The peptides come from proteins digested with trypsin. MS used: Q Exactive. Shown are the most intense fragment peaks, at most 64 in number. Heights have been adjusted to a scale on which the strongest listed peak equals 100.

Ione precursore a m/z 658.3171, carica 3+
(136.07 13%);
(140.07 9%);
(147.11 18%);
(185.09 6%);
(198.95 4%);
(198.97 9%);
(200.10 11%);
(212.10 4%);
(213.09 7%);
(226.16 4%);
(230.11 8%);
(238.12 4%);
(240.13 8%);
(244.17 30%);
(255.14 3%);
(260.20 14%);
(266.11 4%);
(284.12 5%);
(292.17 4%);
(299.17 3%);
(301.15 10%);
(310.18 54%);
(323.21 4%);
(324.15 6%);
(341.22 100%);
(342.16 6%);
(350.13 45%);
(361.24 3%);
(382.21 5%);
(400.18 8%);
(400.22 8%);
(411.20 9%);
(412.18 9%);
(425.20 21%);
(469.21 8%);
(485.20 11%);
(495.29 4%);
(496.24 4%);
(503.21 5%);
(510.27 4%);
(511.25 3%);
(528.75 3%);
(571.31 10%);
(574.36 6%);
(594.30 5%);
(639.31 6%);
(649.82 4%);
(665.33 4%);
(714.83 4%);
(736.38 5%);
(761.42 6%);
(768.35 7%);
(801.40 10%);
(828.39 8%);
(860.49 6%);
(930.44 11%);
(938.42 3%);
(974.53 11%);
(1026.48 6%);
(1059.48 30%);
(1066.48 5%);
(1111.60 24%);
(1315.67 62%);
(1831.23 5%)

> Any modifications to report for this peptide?
None to report.

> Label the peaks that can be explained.
147.11 -> y1, 200.10 -> internal-AQ, 212.10 -> b2-H2O, 213.09 -> b2-NH3, 226.16 -> y2-H2O, 230.11 -> b2, 244.17 -> y2, 284.12 -> b3-NH3, 299.17 -> internal-AQV, 301.15 -> b3, 323.21 -> y3-H2O, 341.22 -> y3, 400.22 -> internal-TAQV, 411.20 -> b4-H2O, 412.18 -> b4-NH3, 425.20 -> internal-TEPP, 510.27 -> b5-H2O, 511.25 -> b5-NH3, 571.31 -> y5, 594.30 -> y10++, 639.31 -> b6-H2O, 768.35 -> b7-H2O, 801.40 -> y7, 828.39 -> y14-NH3++, 930.44 -> y8, 1026.48 -> b9-NH3, 1059.48 -> y9

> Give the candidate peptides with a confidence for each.
* QTAQVEEKEETETEPPK (very strong)

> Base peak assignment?
Assignment for m/z 341.22: y3, i.e. the last 3 residues (PPK), charge 1+.